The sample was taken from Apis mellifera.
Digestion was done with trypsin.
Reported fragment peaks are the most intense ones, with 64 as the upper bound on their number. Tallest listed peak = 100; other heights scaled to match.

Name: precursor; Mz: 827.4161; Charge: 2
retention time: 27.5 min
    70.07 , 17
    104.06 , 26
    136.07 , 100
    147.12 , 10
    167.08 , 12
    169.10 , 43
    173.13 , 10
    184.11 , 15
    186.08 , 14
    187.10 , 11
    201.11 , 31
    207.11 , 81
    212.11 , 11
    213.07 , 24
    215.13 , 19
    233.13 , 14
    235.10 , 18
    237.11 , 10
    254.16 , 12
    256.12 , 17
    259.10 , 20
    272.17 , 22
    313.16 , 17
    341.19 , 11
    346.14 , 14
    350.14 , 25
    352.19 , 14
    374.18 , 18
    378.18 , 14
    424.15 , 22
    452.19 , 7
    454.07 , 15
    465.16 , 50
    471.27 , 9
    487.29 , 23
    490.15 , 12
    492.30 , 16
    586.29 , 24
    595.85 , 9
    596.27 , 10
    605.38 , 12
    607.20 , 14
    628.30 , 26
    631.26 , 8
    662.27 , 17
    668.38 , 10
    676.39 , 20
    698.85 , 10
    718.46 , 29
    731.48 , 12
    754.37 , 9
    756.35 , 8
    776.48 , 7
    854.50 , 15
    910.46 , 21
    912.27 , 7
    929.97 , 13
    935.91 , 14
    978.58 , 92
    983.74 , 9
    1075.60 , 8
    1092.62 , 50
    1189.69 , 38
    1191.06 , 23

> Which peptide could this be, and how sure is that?
* YADDPNPYLLFGIR - secure

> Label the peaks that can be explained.
492.30 = y4; 605.38 = y5; 718.46 = y6; 978.58 = y8; 1092.62 = y9; 1189.69 = y10; 350.14 = b3; 465.16 = b4; 1075.60 = y9-NH3; 487.29 = internal PYLL; 136.07 = Imm-Y

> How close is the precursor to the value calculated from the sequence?
By calculation the m/z is 827.4172, which means an error of -1.3 ppm.

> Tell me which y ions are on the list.
y4, y5, y6, y8, y9 and y10.

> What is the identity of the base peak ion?
m/z 136.07 is labelled Imm-Y, which refers to the immonium ion of tyrosine.